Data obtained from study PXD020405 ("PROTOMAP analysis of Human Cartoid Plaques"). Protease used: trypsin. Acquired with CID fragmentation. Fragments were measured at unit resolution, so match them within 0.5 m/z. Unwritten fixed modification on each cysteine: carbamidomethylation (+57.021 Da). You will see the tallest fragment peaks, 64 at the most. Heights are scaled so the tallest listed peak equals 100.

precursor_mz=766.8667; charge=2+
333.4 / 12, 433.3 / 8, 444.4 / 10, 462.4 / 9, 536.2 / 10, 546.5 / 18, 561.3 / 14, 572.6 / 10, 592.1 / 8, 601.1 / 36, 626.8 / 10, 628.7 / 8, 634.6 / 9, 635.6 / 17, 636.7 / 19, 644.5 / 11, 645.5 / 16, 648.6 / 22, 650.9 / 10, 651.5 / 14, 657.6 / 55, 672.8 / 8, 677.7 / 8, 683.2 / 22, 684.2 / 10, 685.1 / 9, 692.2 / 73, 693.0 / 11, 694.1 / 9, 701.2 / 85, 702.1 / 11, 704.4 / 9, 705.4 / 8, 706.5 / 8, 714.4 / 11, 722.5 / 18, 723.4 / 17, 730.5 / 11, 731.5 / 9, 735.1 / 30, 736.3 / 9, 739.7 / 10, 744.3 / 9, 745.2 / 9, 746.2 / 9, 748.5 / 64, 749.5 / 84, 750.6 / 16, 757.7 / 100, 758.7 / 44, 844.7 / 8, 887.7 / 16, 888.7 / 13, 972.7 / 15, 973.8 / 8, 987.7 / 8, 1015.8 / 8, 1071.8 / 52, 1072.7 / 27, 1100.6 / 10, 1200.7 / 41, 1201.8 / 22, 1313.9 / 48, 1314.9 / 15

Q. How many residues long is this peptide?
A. Peptide length = 14 residues.

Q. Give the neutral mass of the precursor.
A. It is 1531.719 Da, since (m/z − 1.00728) × 2 gives that value.

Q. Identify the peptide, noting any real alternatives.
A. IHSGSFQSQVELSN (prob. 0.90)

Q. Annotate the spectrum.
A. 701.2 is b13 2+, 657.6 is b12 2+, 1071.8 is b10, 1313.9 is b12, 1200.7 is b11, 601.1 is b11 2+, 1072.7 is b10 isotope, 1201.8 is b11 isotope, 972.7 is b9, 1314.9 is b12 isotope, 561.3 is y5, 333.4 is y3, 739.7 is b7-H2O, 462.4 is y4, 844.7 is b8, 973.8 is b9 isotope

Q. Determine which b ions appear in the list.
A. b8, b9, b10, b11, b12 and b13.

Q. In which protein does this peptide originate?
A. Apolipoprotein B-100 (APOB, P04114), residues 3639 to 3652.

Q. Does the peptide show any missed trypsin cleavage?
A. No missed sites.